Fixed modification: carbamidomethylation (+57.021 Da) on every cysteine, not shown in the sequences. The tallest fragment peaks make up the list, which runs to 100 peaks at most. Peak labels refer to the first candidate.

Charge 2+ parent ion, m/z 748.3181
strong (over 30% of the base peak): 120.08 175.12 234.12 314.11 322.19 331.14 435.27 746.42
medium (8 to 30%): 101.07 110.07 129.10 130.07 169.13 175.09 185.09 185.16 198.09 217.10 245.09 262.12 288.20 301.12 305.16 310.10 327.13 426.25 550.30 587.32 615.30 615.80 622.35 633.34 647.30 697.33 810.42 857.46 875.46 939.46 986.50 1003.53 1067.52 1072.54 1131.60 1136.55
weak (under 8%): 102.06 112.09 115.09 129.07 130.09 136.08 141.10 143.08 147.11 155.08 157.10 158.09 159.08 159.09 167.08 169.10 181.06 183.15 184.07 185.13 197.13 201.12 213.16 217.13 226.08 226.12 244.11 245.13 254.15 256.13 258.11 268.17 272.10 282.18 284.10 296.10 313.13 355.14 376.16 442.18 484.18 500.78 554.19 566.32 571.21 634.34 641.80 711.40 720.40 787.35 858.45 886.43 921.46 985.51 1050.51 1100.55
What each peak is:
175.12: y1
322.19: y2
435.27: y3
550.30: y4
697.33: y5
810.42: y6
939.46: y7
1067.52: y8
262.12: b2
158.09: y1-NH3
305.16: y2-NH3
633.34: y5-CH4SO
746.42: y6-CH4SO
875.46: y7-CH4SO
921.46: y7-H2O
1003.53: y8-CH4SO
244.11: b2-H2O
245.09: b2-NH3
331.14: b3-H3PO4
234.12: a2
258.11: internal QE
376.16: internal LM(ox)D
101.07: immonium Q
102.06: immonium E
112.09: immonium R-NH3
120.08: immonium F
Call: NFS(ph)QELM(ox)DIFR
ID confidence: confident, 99%
Also possible: none close
Mods: phosphorylation on S3 and oxidation on M7
Error: +0.1 ppm
Share of listed intensity explained: 50%
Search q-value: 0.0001
Protein: Uncharacterized protein (NCU09483, V5IQD1)
Position in protein: 40-50
Taxon: Neurospora crassa
Measured neutral mass: 1494.622 Da

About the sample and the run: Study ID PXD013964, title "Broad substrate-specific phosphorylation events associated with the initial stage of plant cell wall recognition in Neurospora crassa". The sample under study is from Neurospora crassa. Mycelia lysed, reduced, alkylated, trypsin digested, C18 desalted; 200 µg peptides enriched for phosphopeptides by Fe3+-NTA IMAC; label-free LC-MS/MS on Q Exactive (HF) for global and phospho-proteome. Conditions of this sample: strain: FGSC 2489; genotype: wild type; medium: Vogel's salts, pre-grown on 2% sucrose; treatment: cellobiose; dose: 0.5%; time: 2 minute; extract: IMAC phosphopeptide enrichment. Proteins were cut into peptides with trypsin.